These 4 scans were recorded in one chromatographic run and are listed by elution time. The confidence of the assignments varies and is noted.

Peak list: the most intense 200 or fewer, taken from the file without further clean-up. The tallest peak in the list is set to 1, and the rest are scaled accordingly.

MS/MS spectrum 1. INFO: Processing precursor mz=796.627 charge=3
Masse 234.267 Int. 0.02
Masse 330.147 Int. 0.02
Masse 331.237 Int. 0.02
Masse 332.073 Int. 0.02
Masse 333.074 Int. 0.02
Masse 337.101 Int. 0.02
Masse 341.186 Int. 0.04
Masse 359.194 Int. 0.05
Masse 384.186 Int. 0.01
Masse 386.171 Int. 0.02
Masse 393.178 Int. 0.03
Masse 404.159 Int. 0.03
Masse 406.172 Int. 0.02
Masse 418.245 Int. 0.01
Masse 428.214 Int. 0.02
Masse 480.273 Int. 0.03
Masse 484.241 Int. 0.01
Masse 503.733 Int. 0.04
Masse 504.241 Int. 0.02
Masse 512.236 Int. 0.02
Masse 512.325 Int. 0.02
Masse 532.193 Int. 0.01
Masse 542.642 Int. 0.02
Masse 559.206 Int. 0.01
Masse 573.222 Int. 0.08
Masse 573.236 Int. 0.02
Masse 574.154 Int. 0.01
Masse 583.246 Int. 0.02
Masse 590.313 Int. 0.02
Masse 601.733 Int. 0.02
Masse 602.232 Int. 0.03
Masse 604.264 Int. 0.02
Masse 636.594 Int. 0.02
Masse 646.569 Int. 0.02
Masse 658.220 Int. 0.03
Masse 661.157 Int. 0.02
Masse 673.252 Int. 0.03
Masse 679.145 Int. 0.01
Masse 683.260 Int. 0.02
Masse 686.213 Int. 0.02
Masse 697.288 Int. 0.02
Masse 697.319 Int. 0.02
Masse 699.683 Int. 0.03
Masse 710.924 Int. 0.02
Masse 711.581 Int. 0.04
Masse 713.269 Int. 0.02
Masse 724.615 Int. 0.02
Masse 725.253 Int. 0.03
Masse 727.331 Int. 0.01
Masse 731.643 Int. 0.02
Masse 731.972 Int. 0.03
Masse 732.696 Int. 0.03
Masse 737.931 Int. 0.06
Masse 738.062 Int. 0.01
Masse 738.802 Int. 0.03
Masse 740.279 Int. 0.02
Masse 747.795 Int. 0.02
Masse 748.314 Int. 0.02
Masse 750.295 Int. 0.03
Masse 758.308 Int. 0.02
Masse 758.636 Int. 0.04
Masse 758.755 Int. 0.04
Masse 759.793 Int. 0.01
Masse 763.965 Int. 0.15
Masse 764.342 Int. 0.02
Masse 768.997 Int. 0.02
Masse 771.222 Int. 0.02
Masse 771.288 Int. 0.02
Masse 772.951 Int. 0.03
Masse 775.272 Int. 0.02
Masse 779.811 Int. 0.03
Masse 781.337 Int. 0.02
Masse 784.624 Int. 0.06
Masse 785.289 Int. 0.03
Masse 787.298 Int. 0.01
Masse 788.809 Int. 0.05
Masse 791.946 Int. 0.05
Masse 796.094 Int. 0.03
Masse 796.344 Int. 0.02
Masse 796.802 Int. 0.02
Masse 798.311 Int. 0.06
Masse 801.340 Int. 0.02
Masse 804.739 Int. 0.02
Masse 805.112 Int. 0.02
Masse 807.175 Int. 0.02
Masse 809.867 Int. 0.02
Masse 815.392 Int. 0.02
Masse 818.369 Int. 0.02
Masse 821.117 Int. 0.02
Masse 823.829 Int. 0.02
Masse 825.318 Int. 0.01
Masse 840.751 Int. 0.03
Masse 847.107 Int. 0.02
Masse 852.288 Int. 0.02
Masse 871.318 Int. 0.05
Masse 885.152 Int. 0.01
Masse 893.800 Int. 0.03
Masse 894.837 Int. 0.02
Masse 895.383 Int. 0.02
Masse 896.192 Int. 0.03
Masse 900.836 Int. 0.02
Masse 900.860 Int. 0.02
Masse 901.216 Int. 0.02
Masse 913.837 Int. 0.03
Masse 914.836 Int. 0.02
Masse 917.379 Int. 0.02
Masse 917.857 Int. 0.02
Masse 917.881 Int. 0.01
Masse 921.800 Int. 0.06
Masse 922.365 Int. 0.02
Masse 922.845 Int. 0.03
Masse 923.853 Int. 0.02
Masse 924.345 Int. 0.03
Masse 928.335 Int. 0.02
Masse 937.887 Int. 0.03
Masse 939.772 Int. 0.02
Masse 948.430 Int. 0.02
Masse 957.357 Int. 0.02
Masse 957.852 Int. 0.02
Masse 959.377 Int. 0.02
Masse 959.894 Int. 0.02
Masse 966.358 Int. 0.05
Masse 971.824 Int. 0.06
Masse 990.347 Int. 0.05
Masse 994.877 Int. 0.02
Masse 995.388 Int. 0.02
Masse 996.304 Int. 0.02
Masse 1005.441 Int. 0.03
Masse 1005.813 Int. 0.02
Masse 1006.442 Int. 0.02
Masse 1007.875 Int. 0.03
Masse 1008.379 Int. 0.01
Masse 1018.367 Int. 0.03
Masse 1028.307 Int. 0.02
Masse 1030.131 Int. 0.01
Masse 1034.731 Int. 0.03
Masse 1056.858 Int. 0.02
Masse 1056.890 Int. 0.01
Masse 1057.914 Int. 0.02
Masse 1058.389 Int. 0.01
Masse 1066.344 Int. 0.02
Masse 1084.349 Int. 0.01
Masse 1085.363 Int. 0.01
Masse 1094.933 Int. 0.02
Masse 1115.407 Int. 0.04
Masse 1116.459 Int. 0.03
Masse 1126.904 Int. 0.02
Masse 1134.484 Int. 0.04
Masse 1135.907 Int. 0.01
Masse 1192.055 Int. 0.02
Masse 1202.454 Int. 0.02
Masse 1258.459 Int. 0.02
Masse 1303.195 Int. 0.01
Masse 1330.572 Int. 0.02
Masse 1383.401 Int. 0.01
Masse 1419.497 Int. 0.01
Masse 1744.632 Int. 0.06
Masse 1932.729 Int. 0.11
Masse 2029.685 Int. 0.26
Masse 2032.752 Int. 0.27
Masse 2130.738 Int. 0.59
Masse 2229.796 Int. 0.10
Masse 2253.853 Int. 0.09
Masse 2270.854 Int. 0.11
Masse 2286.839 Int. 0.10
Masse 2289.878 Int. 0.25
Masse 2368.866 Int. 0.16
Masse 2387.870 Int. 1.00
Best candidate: TGVTSTS[Phospho]DS[Phospho]EEEGDDQEGEKK, tentative / TGVTST[Phospho]SDS[Phospho]EEEGDDQEGEKK, tentative / TGVTST[Phospho]S[Phospho]DSEEEGDDQEGEKK, speculative
Protein: PC4 and SFRS1-interacting protein (PSIP1, O75475)
Position in protein: 267-287
Marked peaks for the first candidate: y5 at 590.31, y8 at 948.43, y9 at 1005.44, y10 at 1134.48, y16^2+ at 971.82, y17 at 2029.69, y18 at 2130.74, y19 at 2229.80, y19^2+ at 1115.41, y20 at 2286.84, b4 at 359.19, b9 at 996.30, b12 at 1383.40, y7-H2O at 815.39, y10-H2O at 1116.46, y13-H2O^2+ at 771.29, y14-H3PO4^2+ at 788.81, y16-H3PO4^2+ at 922.85, y17-H3PO4^2+ at 966.36, y18-H3PO4 at 2032.75, y18-H2O^2+ at 1056.86, y20-H3PO4^2+ at 1094.93, b4-H2O at 341.19, b5-H2O at 428.21, precursor-H3PO4^3+ at 763.97, precursor at 2387.87, y9 13C at 1006.44

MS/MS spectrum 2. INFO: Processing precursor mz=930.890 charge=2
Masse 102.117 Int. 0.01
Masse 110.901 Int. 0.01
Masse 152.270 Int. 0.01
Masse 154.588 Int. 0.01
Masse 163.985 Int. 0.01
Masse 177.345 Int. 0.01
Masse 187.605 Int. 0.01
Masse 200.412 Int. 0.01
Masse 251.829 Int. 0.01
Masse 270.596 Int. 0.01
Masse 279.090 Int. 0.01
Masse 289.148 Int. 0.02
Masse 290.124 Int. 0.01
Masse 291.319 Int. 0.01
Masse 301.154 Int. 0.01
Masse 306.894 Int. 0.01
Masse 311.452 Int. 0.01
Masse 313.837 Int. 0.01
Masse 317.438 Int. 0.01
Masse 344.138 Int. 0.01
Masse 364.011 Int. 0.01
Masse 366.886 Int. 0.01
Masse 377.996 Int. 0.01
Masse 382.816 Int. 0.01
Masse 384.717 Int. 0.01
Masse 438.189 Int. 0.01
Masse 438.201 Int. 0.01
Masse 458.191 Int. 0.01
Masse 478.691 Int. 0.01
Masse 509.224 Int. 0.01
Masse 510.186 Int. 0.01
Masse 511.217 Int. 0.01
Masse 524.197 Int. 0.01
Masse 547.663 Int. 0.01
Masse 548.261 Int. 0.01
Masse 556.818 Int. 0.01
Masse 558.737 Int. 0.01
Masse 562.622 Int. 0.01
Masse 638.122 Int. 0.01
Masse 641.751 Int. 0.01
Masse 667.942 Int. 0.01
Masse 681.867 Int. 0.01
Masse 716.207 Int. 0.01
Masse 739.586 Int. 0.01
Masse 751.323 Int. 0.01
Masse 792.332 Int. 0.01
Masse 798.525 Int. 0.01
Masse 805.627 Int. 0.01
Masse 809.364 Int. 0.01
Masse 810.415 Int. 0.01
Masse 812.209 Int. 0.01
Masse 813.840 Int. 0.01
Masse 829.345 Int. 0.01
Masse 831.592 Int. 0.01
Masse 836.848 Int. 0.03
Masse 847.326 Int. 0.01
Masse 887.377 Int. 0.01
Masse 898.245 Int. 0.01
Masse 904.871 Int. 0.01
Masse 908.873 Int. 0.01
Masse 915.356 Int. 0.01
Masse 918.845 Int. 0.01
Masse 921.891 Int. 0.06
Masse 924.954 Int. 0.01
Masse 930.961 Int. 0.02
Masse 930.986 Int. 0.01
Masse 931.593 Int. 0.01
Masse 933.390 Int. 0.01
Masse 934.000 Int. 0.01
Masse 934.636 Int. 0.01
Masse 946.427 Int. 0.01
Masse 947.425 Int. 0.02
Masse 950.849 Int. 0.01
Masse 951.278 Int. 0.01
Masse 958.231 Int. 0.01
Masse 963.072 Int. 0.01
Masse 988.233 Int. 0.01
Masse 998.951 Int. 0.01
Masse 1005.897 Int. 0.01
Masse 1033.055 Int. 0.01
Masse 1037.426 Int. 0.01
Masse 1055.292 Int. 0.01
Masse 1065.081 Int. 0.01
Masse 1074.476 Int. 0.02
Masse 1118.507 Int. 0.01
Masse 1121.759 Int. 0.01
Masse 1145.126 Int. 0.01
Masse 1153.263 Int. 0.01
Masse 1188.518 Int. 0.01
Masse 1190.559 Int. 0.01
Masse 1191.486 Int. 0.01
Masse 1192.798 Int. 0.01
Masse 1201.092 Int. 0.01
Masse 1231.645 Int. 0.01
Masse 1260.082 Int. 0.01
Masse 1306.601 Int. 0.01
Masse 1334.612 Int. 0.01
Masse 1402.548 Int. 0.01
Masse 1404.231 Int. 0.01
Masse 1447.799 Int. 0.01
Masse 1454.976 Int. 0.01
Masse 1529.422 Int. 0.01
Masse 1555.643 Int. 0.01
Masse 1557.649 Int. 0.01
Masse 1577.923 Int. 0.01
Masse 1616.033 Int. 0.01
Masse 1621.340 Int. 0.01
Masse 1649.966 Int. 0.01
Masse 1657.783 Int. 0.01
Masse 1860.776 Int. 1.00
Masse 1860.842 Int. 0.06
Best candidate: STQY[Phospho]LNQHQTAAMC[Carbamidomethyl]K, good
Modified residues: phosphorylation on Y4 and carbamidomethylation on C14
Protein: Poly(ADP-ribose) glycohydrolase (PARG, Q86W56)
Position in protein: 142-156
Marked peaks: y3 at 438.19, y4 at 509.22, y7 at 809.36, y8 at 946.43, y9 at 1074.48, y10 at 1188.52, y13^2+ at 836.85, y14^2+ at 887.38, b7 at 915.36, y7-NH3 at 792.33, a3 at 289.15, precursor-H2O^2+ at 921.89, precursor at 1860.78

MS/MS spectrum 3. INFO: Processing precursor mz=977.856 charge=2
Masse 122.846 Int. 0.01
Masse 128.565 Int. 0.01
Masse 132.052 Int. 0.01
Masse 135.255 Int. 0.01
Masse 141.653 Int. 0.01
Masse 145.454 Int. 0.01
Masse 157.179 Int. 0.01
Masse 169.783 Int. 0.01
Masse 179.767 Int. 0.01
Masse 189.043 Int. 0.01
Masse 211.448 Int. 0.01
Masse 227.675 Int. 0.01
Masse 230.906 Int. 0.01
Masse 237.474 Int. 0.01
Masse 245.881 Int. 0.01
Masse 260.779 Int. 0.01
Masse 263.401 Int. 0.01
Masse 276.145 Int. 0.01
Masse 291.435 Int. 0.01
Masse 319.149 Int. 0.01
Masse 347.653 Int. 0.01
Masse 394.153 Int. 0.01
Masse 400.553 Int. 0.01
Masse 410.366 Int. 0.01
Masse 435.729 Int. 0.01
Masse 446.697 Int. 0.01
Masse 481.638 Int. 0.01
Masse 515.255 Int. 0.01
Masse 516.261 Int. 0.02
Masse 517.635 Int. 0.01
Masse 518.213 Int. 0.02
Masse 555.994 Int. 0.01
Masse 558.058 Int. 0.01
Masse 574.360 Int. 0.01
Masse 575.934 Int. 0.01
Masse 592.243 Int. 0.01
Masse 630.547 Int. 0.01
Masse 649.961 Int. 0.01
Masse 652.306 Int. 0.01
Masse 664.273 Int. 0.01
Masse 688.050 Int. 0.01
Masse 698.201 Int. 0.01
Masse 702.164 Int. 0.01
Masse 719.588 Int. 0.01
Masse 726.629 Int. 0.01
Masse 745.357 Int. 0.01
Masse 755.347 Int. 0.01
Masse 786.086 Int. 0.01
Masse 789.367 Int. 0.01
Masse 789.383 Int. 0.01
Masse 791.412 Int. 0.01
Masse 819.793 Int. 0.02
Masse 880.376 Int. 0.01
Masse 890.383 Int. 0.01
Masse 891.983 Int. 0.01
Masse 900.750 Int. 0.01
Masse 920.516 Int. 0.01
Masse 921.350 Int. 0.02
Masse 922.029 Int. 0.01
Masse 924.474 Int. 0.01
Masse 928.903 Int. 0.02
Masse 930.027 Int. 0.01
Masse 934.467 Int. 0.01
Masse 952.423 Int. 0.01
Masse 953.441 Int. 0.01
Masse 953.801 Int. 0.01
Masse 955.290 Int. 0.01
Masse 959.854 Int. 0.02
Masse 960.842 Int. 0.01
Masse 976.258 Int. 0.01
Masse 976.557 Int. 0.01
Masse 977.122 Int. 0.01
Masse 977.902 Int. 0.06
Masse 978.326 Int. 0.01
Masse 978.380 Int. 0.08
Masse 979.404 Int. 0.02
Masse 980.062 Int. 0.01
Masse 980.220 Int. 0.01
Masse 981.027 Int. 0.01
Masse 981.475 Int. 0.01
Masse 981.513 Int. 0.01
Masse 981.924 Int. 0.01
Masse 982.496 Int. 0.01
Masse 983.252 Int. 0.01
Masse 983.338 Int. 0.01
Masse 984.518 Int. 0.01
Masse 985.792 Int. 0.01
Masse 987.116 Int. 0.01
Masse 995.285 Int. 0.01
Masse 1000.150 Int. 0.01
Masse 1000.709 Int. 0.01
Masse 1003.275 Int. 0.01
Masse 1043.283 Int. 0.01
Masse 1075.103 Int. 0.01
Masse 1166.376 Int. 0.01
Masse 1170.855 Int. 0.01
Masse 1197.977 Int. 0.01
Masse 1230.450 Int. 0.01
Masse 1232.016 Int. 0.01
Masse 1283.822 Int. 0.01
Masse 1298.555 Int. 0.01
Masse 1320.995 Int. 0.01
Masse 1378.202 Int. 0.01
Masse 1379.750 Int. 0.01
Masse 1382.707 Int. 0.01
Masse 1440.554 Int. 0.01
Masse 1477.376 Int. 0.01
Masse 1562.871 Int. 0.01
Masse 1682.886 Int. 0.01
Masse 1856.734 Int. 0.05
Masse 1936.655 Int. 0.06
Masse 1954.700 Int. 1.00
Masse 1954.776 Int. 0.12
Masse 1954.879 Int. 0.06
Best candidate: DWQSY[Phospho]YY[Phospho]HHPQDR, speculative / DWQSY[Phospho]Y[Phospho]YHHPQDR, speculative / DWQSYY[Phospho]Y[Phospho]HHPQDR, speculative / DWQS[Phospho]Y[Phospho]YYHHPQDR, speculative
Marked peaks for the first candidate: y4 at 515.26, y5 at 652.31, y6 at 789.38, precursor at 1954.70

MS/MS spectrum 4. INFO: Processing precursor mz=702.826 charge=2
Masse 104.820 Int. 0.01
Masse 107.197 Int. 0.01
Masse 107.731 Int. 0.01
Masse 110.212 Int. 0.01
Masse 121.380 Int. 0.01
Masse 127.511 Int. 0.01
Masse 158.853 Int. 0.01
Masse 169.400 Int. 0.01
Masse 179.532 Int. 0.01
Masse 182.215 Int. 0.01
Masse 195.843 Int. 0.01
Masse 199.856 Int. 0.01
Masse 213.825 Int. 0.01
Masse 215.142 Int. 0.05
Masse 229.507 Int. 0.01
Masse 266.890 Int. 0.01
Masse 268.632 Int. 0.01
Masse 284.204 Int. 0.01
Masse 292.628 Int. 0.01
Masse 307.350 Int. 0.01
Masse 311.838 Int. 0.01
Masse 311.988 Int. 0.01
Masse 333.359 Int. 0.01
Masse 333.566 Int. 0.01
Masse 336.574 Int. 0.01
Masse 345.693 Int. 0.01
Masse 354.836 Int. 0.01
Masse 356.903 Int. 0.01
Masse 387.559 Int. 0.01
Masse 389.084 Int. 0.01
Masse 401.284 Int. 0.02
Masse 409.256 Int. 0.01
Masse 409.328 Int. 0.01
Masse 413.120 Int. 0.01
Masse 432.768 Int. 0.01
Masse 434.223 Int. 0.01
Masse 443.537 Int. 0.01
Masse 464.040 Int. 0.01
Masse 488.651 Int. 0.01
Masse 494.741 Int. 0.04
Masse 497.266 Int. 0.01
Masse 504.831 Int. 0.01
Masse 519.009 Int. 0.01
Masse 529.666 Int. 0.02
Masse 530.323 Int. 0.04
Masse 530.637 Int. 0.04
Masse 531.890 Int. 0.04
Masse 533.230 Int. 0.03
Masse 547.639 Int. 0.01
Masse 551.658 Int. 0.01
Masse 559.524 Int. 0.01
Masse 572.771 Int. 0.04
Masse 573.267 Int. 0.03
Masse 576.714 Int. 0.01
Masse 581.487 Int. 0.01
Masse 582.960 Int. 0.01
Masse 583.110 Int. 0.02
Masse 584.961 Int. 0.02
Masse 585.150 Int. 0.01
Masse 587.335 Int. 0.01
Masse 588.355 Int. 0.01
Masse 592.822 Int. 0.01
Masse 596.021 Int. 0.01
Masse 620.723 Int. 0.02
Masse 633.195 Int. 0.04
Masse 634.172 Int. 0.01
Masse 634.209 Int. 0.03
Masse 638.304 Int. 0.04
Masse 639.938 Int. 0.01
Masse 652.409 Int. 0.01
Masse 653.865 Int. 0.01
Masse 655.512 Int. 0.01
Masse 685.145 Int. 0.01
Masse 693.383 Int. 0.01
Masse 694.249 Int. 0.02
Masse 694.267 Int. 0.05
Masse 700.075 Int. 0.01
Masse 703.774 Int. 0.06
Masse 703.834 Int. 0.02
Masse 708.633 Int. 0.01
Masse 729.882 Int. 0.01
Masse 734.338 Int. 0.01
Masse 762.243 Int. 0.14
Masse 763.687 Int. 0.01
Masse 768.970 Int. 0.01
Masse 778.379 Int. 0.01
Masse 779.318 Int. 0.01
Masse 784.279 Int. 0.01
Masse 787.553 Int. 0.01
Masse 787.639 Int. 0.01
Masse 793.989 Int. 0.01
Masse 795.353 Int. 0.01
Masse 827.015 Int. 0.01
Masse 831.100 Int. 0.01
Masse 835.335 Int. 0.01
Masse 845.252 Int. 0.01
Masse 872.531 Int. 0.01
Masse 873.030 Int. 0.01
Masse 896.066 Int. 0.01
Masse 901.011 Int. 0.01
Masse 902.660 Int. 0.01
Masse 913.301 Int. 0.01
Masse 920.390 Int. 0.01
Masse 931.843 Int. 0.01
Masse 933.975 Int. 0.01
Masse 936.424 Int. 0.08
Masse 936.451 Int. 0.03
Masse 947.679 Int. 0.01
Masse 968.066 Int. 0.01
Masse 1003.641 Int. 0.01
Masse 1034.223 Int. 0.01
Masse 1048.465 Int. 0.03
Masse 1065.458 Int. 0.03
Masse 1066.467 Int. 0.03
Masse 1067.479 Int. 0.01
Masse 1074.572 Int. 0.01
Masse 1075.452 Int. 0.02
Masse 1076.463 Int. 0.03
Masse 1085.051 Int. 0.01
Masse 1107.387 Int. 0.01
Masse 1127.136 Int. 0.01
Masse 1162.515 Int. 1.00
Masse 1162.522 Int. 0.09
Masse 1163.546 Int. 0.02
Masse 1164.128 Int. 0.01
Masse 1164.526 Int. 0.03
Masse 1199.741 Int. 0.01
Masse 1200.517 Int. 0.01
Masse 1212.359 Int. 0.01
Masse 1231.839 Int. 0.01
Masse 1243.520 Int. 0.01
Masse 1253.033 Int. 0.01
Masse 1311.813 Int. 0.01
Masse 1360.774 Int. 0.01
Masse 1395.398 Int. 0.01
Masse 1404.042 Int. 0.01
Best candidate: ELPEY[Phospho]YELIR, firm
Modified residues: phosphorylation on Y5
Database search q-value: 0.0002
Marked peaks: y3 at 401.28, y4 at 530.32, y5 at 693.38, y6 at 936.42, y7 at 1065.46, y7^2+ at 533.23, y8 at 1162.52, y9^2+ at 638.30, b5-H2O at 694.25, a2 at 215.14, int(PEY[Phospho]Y) at 633.20, y7 13C at 1066.47, y7 13C2 at 1067.48

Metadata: Sample origin: Homo sapiens. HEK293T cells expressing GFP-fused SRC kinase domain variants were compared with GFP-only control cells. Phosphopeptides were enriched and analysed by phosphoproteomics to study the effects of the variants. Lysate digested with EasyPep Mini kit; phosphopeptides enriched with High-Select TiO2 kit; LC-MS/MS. The sample: strain: HEK293T; material: cell lysate; extract: TiO2 phosphopeptide enrichment. enzyme=trypsin.